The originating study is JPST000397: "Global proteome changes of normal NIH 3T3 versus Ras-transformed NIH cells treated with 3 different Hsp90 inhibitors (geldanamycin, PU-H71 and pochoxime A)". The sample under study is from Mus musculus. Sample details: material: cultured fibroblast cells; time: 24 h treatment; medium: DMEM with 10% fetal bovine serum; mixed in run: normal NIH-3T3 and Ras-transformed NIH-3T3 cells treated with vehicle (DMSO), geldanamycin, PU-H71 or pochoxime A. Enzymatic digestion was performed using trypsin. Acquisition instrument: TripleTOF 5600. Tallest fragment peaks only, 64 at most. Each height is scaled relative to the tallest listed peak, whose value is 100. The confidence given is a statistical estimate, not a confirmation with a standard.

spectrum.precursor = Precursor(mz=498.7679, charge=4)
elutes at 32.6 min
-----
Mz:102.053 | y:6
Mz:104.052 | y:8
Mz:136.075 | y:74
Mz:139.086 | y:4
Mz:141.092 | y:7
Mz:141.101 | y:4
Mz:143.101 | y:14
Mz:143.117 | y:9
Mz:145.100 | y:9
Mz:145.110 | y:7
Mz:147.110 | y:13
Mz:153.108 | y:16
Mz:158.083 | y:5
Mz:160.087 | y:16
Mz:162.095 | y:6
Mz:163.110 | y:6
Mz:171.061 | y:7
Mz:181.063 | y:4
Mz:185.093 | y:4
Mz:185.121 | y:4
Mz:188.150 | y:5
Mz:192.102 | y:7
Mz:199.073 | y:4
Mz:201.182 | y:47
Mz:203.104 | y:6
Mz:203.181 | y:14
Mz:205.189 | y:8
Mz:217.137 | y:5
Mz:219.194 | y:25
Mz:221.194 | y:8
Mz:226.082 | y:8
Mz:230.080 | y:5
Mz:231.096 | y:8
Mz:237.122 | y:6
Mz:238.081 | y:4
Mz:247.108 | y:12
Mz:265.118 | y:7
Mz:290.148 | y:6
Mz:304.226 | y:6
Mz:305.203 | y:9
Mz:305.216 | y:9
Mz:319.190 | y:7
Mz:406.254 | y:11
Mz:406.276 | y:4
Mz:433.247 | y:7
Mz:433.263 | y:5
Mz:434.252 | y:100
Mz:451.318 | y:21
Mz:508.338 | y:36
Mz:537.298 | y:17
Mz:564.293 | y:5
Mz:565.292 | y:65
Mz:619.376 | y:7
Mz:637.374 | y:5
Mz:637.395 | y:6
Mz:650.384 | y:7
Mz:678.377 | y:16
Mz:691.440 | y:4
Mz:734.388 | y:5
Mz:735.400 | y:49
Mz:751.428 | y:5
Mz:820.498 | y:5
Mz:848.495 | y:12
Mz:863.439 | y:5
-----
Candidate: [iTRAQ8plex]-EMLGLYTENEGK[iTRAQ8plex]
Match probability: 0.99
PTMs: an iTRAQ 8-plex tag on the N-terminus and an iTRAQ 8-plex tag on K12
Molecular formula: C73[13C]14H142N20[15N]2O28S
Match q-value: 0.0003
Protein match: Heat shock 70 kDa protein 4 (Hspa4, Q571M2)
Residues: 682-693
Taxon: Mus musculus
Observed mass: 1991.042 Da
Residues the ladder does not order: Y6-E8
Annotation: Imm-E 102.053; Imm-M 104.052; Imm-Y 136.075; int TE 231.096; int YT-CO 237.122; int YT-H2O 247.108; int YT 265.118; y3++ 319.190; a1 406.254; b1 434.252; y1 451.318; y2 508.338; a2 537.298; b2 565.292; y3-H2O 619.376; y3 637.374; a3 650.384; b3 678.377; y4-NH3 734.388; b4 735.400; y4 751.428; b5 848.495; y5-NH3 863.439